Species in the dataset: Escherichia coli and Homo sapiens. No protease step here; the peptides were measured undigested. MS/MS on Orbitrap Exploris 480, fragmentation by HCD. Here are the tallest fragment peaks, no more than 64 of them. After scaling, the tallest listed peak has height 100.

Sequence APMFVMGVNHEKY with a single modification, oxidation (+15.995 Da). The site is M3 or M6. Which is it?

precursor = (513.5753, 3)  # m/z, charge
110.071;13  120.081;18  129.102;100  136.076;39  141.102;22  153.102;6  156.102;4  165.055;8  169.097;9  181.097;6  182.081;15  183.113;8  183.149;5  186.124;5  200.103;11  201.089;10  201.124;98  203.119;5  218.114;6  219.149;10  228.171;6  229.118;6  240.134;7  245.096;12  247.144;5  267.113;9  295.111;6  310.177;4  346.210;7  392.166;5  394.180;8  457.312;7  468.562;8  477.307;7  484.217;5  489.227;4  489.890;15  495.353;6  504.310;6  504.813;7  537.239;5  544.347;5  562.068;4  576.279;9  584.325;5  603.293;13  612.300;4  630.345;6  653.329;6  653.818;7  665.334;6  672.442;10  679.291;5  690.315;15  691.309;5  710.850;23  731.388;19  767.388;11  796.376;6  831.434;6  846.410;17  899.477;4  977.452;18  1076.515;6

Fits M3, not M6: y(8)^2 at 489.227, y(8) at 977.452 and y(9) at 1076.515. Modification site M3, peptide APM[+15.9949]FVMGVNHEKY.

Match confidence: confident
Interpreted peaks: {"182.081": "y(1)", "310.177": "y(2)", "576.279": "y(4)", "690.315": "y(5)", "846.410": "y(7)", "977.452": "y(8)", "489.227": "y(8)^2", "1076.515": "y(9)", "612.300": "y(10)^2", "169.097": "b(2)", "603.293": "y(10)-H2O^2", "141.102": "a(2)", "392.166": "int PM[+15.9949]F", "394.180": "int M[+15.9949]FV", "679.291": "int PM[+15.9949]FVMG", "110.071": "immonium H", "120.081": "immonium F", "136.076": "immonium Y"}